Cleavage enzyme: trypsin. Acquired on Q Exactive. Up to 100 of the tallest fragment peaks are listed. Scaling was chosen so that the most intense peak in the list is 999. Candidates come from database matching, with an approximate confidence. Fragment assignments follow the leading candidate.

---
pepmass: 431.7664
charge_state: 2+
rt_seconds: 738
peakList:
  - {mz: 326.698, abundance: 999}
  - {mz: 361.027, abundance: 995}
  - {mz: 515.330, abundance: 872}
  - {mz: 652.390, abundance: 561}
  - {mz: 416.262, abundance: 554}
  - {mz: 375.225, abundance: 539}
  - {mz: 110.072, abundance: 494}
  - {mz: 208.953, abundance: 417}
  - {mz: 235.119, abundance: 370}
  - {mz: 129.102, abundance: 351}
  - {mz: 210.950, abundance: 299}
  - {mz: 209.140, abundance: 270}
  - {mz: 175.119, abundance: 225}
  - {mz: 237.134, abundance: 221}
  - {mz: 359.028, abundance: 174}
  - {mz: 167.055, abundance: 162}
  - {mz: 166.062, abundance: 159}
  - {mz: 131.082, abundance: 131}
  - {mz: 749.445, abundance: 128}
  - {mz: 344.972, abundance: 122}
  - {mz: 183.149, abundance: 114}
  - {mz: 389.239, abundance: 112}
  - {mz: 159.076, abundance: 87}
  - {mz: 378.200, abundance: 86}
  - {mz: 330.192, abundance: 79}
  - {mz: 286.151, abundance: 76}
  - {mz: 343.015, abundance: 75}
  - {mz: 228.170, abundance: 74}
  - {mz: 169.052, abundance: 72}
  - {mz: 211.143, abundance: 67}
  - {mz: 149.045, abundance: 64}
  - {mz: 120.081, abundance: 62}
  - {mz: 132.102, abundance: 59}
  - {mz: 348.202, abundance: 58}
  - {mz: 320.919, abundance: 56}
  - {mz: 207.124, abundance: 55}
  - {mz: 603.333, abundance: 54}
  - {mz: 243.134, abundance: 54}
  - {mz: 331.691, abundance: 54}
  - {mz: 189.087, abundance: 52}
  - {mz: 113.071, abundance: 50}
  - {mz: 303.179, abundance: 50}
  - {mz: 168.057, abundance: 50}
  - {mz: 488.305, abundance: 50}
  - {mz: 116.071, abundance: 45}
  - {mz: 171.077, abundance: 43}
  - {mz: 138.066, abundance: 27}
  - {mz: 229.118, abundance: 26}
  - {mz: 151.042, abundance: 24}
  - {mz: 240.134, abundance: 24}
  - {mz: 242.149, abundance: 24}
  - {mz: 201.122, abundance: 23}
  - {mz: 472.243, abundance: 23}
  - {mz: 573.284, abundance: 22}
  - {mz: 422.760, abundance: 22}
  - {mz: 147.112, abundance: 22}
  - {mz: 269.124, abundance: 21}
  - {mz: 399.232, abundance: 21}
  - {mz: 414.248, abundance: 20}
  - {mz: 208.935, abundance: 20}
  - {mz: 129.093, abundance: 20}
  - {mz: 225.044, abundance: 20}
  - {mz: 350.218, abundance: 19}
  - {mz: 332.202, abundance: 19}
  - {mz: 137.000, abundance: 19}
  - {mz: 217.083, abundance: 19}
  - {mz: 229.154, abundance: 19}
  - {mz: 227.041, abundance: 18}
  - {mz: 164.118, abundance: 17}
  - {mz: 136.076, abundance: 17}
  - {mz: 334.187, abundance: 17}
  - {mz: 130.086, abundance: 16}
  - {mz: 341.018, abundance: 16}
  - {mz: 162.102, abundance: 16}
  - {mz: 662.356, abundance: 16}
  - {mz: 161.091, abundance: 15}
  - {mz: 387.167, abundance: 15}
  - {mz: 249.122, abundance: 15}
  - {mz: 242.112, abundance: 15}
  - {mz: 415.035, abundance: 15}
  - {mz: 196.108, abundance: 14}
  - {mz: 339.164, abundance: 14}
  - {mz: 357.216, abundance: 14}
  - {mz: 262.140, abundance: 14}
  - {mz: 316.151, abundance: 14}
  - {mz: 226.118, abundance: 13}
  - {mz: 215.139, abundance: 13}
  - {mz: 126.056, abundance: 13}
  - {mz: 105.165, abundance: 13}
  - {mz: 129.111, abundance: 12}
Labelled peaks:
  175.119 y(1)
  303.179 y(2)
  416.262 y(3)
  515.330 y(4)
  652.390 y(5)
  326.698 y(5)++
  749.445 y(6)
  375.225 y(6)++
  211.143 b(2)
  348.202 b(3)
  286.151 y(2)-NH3
  399.232 y(3)-NH3
  330.192 b(3)-H2O
  183.149 a(2)
  422.760 prec-H2O++
  207.124 int. PH-CO
  209.140 int. HV-CO
  235.119 int. PH
  237.134 int. HV
  242.149 int. IQ
  334.187 int. PHV
  350.218 int. HVI
  110.072 Imm-H
Sequences that fit: {"LPHVIQR": 0.99}
Theoretical neutral mass: 861.5185 Da; Mass error: -0.3 ppm; Source protein: Extracellular thaumatin domain protein, putative (AFUA_3G09690, Q4WXJ1); Location: 19-25; Neutral mass: 861.518 Da; Termini: one end was not made by the enzyme